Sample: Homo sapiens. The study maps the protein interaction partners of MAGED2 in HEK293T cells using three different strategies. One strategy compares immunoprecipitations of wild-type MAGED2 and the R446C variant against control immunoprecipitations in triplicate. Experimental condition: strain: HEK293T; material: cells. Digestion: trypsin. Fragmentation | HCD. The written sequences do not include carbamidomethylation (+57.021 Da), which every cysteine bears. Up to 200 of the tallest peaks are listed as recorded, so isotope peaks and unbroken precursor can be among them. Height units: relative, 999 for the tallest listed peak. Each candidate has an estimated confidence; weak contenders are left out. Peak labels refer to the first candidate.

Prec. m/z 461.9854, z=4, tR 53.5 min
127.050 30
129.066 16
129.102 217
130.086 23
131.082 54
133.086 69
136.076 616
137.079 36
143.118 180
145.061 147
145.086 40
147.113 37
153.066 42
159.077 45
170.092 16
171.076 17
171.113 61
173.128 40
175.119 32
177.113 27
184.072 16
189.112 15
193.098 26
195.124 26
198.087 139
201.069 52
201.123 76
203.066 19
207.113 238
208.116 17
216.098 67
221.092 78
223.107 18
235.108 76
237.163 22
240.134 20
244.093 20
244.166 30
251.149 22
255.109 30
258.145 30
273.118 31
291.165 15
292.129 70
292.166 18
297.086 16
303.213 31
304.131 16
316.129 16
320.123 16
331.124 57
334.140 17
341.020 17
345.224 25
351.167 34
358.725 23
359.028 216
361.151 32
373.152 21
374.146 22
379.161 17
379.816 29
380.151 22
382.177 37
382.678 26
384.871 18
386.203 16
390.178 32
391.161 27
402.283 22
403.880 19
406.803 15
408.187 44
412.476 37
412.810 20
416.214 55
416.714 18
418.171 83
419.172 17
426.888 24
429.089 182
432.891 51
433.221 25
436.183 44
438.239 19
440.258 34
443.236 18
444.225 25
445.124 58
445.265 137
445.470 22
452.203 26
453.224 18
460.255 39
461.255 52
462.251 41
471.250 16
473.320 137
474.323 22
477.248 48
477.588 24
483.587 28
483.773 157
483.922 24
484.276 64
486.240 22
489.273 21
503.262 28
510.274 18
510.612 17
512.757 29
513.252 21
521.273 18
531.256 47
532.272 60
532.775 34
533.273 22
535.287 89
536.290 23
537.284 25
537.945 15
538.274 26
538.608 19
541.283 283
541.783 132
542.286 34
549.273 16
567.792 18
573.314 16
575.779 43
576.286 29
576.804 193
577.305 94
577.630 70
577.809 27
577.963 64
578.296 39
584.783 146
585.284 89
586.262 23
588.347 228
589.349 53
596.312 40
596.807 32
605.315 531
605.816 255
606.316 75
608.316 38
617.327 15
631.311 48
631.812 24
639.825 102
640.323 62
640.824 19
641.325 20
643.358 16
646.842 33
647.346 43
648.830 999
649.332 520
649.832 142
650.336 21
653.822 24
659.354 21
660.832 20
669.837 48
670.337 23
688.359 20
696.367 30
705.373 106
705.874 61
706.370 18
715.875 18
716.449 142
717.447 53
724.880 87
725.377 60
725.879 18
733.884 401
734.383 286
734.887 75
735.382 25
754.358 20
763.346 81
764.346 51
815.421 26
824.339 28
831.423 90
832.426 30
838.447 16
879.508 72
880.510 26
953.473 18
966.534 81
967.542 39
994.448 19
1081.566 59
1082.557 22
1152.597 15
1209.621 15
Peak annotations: 147.113 is y1 | 303.213 is y2 | 402.283 is y3 | 473.320 is y4 | 237.163 is y4²⁺ | 588.347 is y5 | 716.449 is y6 | 358.725 is y6²⁺ | 879.508 is y7 | 440.258 is y7²⁺ | 966.534 is y8 | 483.773 is y8²⁺ | 1081.566 is y9 | 541.283 is y9²⁺ | 1152.597 is y10 | 576.804 is y10²⁺ | 384.871 is y10³⁺ | 1209.621 is y11 | 605.315 is y11²⁺ | 403.880 is y11³⁺ | 648.830 is y12²⁺ | 432.891 is y12³⁺ | 705.373 is y13²⁺ | 733.884 is y14²⁺ | 815.421 is y15²⁺ | 145.061 is b2 | 216.098 is b3 | 379.161 is b4 | 436.183 is b5 | 549.273 is b6 | 129.102 is y1-H2O | 130.086 is y1-NH3 | 596.312 is y11-H2O²⁺ | 639.825 is y12-H2O²⁺ | 696.367 is y13-H2O²⁺ | 724.880 is y14-H2O²⁺ | 127.050 is b2-H2O | 198.087 is b3-H2O | 361.151 is b4-H2O | 418.171 is b5-H2O | 531.256 is b6-H2O | 763.346 is b16-NH3²⁺ | 351.167 is a4 | 408.187 is a5 | 521.273 is a6 | 129.066 is int(GA) | 131.082 is int(SA-CO) | 143.118 is int(GL-CO) | 159.077 is int(SA) | 171.113 is int(GL) | 173.128 is int(LS-CO) | 193.098 is int(YG-CO) | 201.123 is int(LS) | 203.066 is int(DS) | 207.113 is int(AY-CO) | 221.092 is int(YG) | 235.108 is int(AY) | 240.134 is int(GLS-H2O) | 244.093 is int(GAD) | 258.145 is int(GLS) | 292.129 is int(AYG) | 292.166 is int(YK) | 331.124 is int(SGAD) | 136.076 is imm Y | 137.079 is imm Y 13C | 208.116 is int(AY-CO) 13C | 419.172 is b5-H2O 13C | 474.323 is y4 13C | 484.276 is y8²⁺ 13C | 541.783 is y9²⁺ 13C | 542.286 is y9²⁺ 13C2 | 577.305 is y10²⁺ 13C | 577.809 is y10²⁺ 13C2 | 589.349 is y5 13C | 605.816 is y11²⁺ 13C | 606.316 is y11²⁺ 13C2 | 640.323 is y12-H2O²⁺ 13C | 640.824 is y12-H2O²⁺ 13C2 | 641.325 is y12-H2O²⁺ 13C3 | 649.332 is y12²⁺ 13C | 649.832 is y12²⁺ 13C2 | 650.336 is y12²⁺ 13C3 | 705.874 is y13²⁺ 13C | 706.370 is y13²⁺ 13C2 | 717.447 is y6 13C | 725.377 is y14-H2O²⁺ 13C | 725.879 is y14-H2O²⁺ 13C2 | 734.383 is y14²⁺ 13C | 734.887 is y14²⁺ 13C2 | 735.382 is y14²⁺ 13C3 | 880.510 is y7 13C | 967.542 is y8 13C
Ranked matches:
1) GSAYGLSGADSYKDAVRK (0.99)
Formula: C79H125N23O28 | Calculated monoisotopic mass: 1843.9064 Da | Error: +3.3 ppm | Protein: RNA-binding protein 5 (RBM5, P52756) | Residues: 788-805 | Protein's organism: Homo sapiens | Precursor neutral mass: 1843.912 Da